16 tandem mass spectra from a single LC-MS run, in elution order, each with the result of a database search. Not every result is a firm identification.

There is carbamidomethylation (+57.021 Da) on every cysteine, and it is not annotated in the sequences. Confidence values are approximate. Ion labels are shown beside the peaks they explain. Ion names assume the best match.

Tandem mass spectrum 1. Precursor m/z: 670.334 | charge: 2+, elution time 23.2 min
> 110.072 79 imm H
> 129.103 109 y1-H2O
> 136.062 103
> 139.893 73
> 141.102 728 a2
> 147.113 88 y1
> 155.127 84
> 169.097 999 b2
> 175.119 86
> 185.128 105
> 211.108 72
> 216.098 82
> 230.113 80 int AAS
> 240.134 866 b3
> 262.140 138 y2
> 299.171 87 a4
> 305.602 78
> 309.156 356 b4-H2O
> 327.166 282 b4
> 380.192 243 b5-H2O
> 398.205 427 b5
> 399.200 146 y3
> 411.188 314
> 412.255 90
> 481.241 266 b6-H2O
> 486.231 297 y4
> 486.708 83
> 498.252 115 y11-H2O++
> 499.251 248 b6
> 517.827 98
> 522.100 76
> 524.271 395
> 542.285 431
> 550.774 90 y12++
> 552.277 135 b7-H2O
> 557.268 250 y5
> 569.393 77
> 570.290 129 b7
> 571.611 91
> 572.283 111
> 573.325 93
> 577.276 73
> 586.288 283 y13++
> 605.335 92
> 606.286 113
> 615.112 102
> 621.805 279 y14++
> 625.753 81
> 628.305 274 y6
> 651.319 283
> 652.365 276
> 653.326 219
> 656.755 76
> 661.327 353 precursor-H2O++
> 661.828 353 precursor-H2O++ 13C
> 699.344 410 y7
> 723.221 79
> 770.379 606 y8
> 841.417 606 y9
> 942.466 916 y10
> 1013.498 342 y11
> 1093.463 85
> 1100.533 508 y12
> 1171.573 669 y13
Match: PAASATAAAAASHDK
Assignment confidence: confident, 99%

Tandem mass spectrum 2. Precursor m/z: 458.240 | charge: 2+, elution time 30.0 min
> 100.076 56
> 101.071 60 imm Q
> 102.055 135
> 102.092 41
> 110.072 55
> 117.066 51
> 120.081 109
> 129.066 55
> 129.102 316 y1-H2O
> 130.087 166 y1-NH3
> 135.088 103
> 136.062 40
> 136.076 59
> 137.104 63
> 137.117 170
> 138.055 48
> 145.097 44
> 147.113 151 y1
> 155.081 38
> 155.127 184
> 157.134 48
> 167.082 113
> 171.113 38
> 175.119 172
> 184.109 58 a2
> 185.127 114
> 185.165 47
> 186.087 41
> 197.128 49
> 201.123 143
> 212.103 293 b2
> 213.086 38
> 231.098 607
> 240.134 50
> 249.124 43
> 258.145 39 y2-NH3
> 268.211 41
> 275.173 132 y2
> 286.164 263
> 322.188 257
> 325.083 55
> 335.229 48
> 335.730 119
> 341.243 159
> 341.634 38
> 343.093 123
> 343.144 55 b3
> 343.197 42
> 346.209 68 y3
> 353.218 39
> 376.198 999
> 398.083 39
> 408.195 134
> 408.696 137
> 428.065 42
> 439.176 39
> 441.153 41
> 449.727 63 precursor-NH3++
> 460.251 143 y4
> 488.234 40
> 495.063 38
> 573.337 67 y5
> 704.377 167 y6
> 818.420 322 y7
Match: PNMLNAQK
Assignment confidence: confident, 99%

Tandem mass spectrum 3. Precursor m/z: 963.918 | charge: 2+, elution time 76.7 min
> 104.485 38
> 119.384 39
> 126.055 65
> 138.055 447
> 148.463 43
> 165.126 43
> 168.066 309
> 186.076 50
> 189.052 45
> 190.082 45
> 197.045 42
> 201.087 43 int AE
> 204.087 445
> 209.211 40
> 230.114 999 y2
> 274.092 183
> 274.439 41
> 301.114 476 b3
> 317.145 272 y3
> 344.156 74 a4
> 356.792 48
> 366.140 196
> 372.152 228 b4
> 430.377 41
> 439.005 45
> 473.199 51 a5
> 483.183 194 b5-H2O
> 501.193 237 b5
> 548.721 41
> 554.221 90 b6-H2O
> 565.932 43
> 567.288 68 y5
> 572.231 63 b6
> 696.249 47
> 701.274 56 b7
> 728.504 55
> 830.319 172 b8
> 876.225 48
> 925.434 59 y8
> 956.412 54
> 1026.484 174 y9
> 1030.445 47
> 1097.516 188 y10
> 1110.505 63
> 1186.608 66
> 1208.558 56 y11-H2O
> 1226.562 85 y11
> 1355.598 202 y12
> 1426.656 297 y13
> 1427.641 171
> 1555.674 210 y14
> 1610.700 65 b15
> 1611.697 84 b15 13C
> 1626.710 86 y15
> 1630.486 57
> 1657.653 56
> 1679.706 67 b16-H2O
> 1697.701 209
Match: N[+0.9840]GQAEAEEATEQTHISPN
Assignment confidence: confident, 98%

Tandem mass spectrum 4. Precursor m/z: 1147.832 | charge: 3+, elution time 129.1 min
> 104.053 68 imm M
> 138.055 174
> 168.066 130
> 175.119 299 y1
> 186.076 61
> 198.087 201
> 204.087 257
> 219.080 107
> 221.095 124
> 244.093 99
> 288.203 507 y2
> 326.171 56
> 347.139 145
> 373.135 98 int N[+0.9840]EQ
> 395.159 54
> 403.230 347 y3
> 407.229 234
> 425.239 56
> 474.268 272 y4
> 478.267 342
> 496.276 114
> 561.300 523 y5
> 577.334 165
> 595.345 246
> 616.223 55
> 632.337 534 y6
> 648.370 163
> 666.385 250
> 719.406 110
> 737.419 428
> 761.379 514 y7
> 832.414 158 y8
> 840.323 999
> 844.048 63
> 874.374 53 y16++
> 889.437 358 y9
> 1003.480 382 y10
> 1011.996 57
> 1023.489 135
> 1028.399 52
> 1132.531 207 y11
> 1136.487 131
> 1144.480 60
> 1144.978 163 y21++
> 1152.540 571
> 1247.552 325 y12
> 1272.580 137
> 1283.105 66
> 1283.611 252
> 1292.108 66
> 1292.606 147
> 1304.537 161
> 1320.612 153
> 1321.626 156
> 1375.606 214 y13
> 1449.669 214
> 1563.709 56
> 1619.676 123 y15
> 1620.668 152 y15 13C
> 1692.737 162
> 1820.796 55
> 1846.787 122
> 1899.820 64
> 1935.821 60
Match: KTAMSTPHVAEPAEN[+0.9840]EQDEQDENGAEASADLR
Assignment confidence: tentative, 50%
Alternatives: KTAMSTPHVAEPAENEQDEQDENGAEASADLR with an M+1 precursor (doubtful, 25%); KTAMSTPHVAEPAENEQ[+0.9840]DEQDENGAEASADLR (doubtful, 10%)

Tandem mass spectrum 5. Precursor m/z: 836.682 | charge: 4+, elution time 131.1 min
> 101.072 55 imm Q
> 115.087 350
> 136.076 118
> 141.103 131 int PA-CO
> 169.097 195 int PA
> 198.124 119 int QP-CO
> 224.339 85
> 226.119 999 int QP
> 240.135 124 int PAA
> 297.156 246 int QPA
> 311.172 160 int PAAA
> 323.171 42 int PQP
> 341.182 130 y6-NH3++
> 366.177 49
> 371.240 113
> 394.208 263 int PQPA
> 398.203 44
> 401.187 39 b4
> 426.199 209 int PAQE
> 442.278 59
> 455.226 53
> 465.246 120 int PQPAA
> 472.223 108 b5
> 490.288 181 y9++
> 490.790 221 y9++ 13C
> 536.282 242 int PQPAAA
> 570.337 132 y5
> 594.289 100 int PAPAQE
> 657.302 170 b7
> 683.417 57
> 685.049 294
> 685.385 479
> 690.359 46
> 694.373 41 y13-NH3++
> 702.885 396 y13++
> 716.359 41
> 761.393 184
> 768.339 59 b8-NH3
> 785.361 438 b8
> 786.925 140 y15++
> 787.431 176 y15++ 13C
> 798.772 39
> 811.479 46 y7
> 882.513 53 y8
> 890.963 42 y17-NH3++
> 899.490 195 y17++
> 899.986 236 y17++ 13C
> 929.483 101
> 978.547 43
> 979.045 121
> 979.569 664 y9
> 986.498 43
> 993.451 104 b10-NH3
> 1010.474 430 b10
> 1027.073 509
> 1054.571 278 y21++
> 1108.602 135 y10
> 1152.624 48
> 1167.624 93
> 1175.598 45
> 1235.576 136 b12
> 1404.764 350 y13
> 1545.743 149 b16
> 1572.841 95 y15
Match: PTMAAGQQPQPQPAAAPQPAPAQEPAIQAPVRQ with an M+1 precursor
Assignment confidence: fairly confident, 90%

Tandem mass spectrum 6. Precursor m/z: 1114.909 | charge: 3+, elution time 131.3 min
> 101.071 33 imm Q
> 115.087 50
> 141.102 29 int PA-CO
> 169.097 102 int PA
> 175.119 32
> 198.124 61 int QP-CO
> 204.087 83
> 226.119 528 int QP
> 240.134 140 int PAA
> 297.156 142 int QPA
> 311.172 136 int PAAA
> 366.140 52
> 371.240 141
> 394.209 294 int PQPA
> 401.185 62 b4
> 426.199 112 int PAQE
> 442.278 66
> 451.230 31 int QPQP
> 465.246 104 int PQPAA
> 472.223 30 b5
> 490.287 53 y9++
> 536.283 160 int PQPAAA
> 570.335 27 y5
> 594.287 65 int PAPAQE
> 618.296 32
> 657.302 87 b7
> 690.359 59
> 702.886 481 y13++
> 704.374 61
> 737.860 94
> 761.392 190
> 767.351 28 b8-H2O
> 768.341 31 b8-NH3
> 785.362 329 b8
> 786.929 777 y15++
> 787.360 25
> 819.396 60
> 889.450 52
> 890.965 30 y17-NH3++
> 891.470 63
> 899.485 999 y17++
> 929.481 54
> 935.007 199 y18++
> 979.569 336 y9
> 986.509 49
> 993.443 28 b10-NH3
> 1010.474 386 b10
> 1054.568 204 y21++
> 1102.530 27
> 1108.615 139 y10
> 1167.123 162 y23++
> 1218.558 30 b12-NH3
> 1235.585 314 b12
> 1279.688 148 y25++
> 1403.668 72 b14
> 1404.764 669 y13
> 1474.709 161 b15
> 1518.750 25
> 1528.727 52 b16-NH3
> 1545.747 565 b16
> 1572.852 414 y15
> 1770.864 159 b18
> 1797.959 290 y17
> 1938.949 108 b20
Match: PTMAAGQQPQPQPAAAPQPAPAQEPAIQAPVRQ
Assignment confidence: fairly confident, 90%

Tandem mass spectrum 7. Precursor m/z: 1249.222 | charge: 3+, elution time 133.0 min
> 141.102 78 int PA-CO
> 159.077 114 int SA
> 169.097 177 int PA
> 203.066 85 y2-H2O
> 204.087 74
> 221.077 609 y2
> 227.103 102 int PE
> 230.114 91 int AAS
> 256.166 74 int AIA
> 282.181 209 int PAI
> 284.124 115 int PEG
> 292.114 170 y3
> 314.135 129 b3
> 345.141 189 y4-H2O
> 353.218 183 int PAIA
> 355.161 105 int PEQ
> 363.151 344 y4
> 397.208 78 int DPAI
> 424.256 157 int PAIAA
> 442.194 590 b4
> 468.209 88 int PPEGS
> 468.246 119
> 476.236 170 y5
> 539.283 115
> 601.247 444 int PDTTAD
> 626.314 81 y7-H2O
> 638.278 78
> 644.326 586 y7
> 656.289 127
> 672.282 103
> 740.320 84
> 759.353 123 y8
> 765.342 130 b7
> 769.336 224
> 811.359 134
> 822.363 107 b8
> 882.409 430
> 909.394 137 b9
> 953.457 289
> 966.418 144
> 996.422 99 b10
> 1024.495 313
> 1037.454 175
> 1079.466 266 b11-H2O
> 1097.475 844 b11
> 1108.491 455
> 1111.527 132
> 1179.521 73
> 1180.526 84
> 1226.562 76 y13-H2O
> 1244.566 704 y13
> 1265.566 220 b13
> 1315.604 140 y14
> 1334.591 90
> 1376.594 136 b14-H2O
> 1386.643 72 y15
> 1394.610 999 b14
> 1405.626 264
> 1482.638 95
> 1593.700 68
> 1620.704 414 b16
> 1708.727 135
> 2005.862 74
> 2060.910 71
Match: SPEQPPEGSSTPAEPEPSGGGPSAEAAPDTTADPAIAASD
Assignment confidence: fairly confident, 90%

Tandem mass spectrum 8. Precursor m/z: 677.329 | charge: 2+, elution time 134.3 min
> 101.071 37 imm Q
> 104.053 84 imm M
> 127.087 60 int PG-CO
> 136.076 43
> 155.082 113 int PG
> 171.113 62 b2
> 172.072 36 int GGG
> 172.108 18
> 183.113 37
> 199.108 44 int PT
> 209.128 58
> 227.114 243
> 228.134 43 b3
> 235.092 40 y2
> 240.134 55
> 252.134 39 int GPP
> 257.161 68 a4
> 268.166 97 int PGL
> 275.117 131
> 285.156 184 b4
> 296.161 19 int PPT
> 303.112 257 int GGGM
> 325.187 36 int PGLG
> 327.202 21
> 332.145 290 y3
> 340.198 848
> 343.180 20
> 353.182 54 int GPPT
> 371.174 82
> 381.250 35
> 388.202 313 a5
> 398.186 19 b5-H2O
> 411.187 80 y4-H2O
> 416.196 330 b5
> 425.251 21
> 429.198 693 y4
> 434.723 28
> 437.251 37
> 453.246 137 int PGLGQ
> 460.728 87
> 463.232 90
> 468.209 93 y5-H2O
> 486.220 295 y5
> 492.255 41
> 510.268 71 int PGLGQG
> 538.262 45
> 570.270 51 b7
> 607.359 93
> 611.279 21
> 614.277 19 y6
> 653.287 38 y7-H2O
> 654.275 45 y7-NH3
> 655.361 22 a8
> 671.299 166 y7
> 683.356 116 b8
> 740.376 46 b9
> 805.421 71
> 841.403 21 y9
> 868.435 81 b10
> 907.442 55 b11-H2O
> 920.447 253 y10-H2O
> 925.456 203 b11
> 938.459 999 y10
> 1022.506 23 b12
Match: LGGGMPGLGQGPPTD
Assignment confidence: confident, 99%

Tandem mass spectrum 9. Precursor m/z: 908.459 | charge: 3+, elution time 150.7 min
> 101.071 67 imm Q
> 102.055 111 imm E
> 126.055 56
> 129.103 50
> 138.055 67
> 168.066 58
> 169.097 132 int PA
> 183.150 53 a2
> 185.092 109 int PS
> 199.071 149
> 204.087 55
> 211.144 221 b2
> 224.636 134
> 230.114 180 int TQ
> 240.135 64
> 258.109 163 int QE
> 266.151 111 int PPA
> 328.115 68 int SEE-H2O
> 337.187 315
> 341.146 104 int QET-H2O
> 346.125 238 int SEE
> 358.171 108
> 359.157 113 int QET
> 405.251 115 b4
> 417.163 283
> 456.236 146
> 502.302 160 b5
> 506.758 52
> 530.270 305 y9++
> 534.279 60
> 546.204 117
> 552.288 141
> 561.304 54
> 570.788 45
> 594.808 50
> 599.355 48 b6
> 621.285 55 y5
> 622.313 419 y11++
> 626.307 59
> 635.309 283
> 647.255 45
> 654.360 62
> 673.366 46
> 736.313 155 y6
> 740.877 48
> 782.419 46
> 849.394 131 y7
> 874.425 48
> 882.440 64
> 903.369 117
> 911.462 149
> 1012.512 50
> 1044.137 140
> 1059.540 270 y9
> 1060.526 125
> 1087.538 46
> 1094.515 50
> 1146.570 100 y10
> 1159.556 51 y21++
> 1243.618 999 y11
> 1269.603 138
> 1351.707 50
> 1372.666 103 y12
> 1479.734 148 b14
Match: PLPPPPPPAQETQEPSPILDSEETR with an M+1 precursor
Assignment confidence: fairly confident, 90%

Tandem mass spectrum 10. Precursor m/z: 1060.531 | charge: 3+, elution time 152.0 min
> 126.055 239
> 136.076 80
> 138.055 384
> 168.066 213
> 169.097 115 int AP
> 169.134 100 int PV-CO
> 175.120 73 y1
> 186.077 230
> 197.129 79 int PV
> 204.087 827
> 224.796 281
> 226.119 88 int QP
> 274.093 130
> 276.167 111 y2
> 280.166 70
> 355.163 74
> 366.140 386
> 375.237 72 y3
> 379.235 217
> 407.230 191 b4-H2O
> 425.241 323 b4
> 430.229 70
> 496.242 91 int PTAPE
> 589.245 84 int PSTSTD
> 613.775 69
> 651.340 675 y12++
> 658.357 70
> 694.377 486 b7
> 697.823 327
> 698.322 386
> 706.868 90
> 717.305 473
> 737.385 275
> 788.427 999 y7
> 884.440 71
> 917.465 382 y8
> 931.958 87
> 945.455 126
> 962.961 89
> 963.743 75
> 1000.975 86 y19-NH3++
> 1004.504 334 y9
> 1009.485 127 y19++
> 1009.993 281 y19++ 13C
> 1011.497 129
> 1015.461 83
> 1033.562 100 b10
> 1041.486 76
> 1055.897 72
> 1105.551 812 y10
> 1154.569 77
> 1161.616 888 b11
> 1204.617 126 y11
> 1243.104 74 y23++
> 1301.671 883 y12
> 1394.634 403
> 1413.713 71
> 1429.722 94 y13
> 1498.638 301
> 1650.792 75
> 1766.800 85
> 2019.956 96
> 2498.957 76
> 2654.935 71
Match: EPVVPTAPELQPSTSTDQPVTSEPTSQVTR with an M+1 precursor
Assignment confidence: fairly confident, 90%

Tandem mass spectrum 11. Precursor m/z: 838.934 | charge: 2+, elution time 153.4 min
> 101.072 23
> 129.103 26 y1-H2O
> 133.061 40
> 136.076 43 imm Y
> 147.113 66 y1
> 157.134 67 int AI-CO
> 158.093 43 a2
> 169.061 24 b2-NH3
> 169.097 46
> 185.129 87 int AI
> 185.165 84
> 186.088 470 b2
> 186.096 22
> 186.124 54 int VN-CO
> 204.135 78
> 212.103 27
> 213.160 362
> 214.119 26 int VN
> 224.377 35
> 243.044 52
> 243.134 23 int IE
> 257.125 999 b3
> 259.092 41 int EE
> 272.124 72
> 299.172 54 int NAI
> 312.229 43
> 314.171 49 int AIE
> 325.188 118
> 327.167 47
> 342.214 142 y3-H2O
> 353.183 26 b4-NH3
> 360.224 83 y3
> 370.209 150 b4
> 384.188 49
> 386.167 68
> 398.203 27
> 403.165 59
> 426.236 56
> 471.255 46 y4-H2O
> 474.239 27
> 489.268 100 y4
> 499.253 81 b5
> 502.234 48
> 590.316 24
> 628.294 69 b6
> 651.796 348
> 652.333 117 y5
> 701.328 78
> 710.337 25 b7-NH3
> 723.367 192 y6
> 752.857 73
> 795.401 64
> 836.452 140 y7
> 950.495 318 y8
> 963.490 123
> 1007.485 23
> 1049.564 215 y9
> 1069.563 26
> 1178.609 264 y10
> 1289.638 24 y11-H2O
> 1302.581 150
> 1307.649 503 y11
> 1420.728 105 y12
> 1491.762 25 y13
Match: ANAIEEVNLAYENVK
Assignment confidence: confident, 99%

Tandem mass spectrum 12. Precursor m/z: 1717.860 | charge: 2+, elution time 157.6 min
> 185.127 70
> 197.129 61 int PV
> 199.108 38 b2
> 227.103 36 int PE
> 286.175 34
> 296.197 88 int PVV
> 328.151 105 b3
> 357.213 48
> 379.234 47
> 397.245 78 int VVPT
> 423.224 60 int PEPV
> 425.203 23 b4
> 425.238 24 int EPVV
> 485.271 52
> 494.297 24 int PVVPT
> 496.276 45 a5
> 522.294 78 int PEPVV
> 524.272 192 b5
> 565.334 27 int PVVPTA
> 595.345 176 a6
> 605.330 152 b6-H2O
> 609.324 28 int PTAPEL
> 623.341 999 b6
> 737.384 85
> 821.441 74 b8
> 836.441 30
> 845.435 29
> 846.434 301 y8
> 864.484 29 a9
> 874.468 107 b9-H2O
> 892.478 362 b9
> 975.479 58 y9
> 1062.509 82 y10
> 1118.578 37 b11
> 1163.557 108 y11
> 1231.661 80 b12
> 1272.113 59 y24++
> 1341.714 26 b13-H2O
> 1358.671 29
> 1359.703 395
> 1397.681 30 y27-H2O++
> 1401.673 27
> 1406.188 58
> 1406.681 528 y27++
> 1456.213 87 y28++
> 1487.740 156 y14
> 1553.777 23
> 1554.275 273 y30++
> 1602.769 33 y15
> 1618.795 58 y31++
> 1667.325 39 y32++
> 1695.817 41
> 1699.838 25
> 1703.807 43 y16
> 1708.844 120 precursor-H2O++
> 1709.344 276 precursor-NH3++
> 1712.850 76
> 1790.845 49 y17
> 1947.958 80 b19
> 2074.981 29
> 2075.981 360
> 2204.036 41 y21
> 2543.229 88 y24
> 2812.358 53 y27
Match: TPEPVVPTAPELQPSTSTDQPVTSEPTSQ[+0.9840]VTRG
Assignment confidence: fairly confident, 90%

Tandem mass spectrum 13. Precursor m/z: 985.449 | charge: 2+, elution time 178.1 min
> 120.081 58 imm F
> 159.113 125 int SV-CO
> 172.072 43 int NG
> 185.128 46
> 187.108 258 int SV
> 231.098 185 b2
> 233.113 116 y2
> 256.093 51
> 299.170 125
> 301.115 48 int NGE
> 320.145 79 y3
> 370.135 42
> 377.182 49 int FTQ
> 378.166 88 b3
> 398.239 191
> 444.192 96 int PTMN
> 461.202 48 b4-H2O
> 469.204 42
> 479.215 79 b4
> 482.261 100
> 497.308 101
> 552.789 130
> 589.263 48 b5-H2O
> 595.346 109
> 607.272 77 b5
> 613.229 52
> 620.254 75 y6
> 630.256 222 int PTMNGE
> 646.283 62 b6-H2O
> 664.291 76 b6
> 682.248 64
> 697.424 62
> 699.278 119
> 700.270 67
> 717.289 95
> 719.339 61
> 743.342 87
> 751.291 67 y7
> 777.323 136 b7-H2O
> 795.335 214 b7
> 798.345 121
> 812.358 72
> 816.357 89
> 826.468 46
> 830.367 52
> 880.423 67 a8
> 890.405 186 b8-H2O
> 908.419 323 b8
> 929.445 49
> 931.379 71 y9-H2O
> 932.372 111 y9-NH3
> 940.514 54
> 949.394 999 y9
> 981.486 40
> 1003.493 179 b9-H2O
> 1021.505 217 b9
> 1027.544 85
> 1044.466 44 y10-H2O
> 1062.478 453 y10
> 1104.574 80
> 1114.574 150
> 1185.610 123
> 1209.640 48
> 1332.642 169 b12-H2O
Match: TEFTQGMILPTMNGESVD
Assignment confidence: confident, 99%

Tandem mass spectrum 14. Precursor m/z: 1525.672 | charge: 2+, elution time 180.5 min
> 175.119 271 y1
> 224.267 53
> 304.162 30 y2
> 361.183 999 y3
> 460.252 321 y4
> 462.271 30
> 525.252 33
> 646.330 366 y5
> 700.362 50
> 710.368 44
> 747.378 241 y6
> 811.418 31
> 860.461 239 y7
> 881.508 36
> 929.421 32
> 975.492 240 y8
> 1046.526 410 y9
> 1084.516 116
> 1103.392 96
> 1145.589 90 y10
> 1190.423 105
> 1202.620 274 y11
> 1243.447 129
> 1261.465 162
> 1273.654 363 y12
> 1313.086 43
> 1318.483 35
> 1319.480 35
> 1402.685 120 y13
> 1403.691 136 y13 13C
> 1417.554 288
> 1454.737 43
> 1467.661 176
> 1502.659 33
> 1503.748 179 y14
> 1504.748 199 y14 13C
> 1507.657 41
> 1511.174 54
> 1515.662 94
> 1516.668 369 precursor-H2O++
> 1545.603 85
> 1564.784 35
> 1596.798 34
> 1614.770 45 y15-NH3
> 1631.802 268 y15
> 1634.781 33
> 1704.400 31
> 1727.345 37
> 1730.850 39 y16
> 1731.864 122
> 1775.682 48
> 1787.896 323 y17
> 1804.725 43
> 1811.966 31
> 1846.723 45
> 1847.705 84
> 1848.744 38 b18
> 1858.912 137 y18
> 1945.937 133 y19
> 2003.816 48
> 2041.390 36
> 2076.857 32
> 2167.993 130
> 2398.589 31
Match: PCAAPN[+0.9840]EGFCSAGVQTEAGVADLTWVGER
Assignment confidence: fairly confident, 85%

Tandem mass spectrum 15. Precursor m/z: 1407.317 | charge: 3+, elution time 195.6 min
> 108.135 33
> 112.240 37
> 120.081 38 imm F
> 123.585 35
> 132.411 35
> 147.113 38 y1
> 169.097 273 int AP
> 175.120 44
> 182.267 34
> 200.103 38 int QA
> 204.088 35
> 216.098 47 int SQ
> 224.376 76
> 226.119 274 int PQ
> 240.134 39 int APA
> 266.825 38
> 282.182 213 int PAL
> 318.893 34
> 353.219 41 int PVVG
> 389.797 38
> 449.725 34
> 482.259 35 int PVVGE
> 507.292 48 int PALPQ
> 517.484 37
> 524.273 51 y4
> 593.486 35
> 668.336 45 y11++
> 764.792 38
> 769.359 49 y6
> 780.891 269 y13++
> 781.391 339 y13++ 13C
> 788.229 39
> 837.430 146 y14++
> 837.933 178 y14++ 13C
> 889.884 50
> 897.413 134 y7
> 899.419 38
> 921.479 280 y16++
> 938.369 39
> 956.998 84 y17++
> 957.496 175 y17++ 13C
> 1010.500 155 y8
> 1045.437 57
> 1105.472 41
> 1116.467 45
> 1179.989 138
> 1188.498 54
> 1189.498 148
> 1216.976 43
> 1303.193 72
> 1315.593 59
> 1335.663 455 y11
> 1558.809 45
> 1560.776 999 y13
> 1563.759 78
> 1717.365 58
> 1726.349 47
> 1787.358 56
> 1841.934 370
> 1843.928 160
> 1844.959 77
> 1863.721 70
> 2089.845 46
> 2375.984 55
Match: M[+15.9949]DSCPVVGEFPCQNDINLSQAPALPQPEVIQNMTEFK
Assignment confidence: fairly confident, 90%

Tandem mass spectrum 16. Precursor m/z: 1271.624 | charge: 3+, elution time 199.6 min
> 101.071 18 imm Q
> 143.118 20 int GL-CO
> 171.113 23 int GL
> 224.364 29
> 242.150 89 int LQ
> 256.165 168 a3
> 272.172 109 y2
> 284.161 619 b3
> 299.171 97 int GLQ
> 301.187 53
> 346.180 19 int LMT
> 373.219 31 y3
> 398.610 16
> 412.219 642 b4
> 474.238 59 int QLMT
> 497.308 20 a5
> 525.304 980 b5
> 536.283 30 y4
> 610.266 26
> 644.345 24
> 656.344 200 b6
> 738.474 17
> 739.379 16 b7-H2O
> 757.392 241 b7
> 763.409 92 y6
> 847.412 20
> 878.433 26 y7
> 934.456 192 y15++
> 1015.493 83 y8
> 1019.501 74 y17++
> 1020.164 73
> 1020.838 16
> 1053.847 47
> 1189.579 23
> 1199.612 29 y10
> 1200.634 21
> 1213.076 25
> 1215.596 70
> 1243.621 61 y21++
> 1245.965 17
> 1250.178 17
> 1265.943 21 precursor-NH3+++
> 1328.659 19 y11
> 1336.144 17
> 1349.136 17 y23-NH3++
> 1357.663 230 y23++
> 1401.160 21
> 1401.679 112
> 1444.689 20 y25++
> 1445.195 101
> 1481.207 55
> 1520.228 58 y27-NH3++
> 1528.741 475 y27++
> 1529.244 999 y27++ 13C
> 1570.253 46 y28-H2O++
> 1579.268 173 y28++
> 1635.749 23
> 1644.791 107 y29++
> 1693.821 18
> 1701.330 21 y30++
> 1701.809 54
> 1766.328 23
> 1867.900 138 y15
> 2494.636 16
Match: [+42.0106]-AGLQLMTPASSPMGPFFGLPWQQEAIHDNIYTPR
Assignment confidence: confident, 99%

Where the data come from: Sample from Homo sapiens. SILAC-labelled rho0 and 143B.TK- cells mixed; proteome analysed unfractionated or pH-fractionated; peptides fractionated and TiO2-enriched for phosphopeptides; ubiquitin remnant enrichment; shotgun LC-MS/MS on Q Exactive. Conditions of this sample: material: cells; strain: 143B.TK- and its rho0 derivative (mixed); method: SILAC labelling, Q Exactive; silac mix: rho0 cells versus parental 143B.TK- cells. Fragmentation method: HCD.